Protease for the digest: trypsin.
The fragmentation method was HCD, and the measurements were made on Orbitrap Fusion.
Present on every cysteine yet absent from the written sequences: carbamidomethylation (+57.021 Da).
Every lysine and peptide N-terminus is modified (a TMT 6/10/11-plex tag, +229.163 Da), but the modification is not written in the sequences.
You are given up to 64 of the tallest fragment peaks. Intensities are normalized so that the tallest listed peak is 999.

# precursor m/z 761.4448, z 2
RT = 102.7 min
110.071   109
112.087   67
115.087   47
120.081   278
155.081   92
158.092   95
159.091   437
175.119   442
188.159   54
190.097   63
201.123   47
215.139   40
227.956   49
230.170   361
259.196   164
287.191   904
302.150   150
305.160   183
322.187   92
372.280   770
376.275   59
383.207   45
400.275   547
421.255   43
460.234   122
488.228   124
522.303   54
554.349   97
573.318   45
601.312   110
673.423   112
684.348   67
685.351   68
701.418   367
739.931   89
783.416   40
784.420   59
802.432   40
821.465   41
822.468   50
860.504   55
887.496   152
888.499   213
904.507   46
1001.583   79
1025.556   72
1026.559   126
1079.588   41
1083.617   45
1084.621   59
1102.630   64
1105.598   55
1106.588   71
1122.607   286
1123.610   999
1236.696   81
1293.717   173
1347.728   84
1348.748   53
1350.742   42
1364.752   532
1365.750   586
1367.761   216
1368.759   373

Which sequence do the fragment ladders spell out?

Taking the precursor at m/z 761.4448 with its charge of 2+, we get a neutral mass of 1520.875 Da.

Here is the y series, read from the C-terminus and starting from water plus a proton (19.018):
y1 175.119: +156.101 = R
y2 322.187: +147.068 = F
y3 421.255: +99.068 = V
y4 522.303: +101.048 = T
y6 821.465: +299.162 = perhaps L/I + W (order unknown)
y8 1025.556: +204.091 = perhaps F + G (order unknown)
y9 1122.607: +97.051 = P
Taking the last y ion from MH+ leaves 399.28 = perhaps A + V, or G + L/I, after taking off the terminal +229.16 (order unknown)

The b-ion series, read from the N-terminus, with a start of 1.007 (one proton):
b1 287.191: +286.184 = G with the terminal +229.16
b2 400.275: +113.084 = L/I
b4 554.349: +154.074 = perhaps G + P (order unknown)
b5 701.418: +147.069 = F
b6 887.496: +186.078 = W

Joining the ladders at b 554.349 and y 1025.556: 57.02 = G
Joining the ladders at b 887.496 and y 522.303: 113.09 = L/I

Calculated mass 1520.871 Da; matched peptide GIPGFWLTVFR. The masses do not tell L from I, so that choice is not read from the ladders.

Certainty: confident
Peak assignments: 112.09 is imm R-NH3, 120.08 is imm F, 155.08 is internal PG, 158.09 is y(1)-NH3, 159.09 is imm W, 175.12 is y(1), 201.12 is internal TV, 215.14 is internal LT, 230.17 is intact tag, 259.20 is a(1), 287.19 is b(1), 302.15 is internal PGF, 305.16 is y(2)-NH3, 322.19 is y(2), 372.28 is a(2), 400.28 is b(2), 421.26 is y(3), 488.23 is internal PGFW, 522.30 is y(4), 554.35 is b(4), 601.31 is internal PGFWL, 673.42 is a(5), 701.42 is b(5), 821.47 is y(6), 887.50 is b(6), 1025.56 is y(8), 1083.62 is b(8)-H2O, 1084.62 is b(8)-H2O iso1, 1122.61 is y(9)